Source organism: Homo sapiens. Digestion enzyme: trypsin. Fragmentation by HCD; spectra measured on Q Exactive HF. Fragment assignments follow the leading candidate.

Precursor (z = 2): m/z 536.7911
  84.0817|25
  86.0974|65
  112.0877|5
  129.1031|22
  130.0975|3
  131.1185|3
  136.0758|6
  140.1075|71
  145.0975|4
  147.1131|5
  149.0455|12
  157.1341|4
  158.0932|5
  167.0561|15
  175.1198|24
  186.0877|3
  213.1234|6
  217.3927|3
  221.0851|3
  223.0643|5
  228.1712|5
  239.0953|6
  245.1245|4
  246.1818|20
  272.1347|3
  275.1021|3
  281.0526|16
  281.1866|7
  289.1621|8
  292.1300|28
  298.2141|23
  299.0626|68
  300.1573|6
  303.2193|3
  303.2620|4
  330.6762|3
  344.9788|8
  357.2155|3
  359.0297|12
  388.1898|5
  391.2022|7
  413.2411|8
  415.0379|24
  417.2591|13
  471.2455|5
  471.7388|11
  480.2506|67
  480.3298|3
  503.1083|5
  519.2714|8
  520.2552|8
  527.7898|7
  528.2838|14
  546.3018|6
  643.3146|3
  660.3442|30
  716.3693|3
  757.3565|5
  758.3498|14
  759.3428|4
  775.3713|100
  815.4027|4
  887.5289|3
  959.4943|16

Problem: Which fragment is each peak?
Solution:
- 775.3713: y6
- 480.2506: y7++
- 86.0974: immonium L/I
- 660.3442: y5
- 84.0817: immonium K-NH3
- 175.1198: y1
- 298.2141: b2
- 959.4943: y7
- 528.2838: precursor-NH3++
- 758.3498: y6-NH3
- 417.2591: y3
- 471.7388: y7-NH3++
- 413.2411: b3
- 289.1621: y2
- 527.7898: precursor-H2O++
- 281.1866: b2-NH3
- 300.1573: internal K[Propionyl]D
- 546.3018: y4
- 158.0932: y1-NH3
- 757.3565: y6-H2O
- 471.2455: y7-H2O++
- 388.1898: y6++
- 112.0877: immonium R-NH3
- 643.3146: y5-NH3
- 272.1347: y2-NH3
- 330.6762: y5++

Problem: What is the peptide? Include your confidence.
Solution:
- LK[Propionyl]DNEKNR, probability 90%

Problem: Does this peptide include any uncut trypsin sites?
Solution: Uncut after K6; total 1.

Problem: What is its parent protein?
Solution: Spliceosome RNA helicase DDX39B (DDX39B, Q13838), residues 269 to 276.

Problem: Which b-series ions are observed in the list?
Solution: b2 and b3.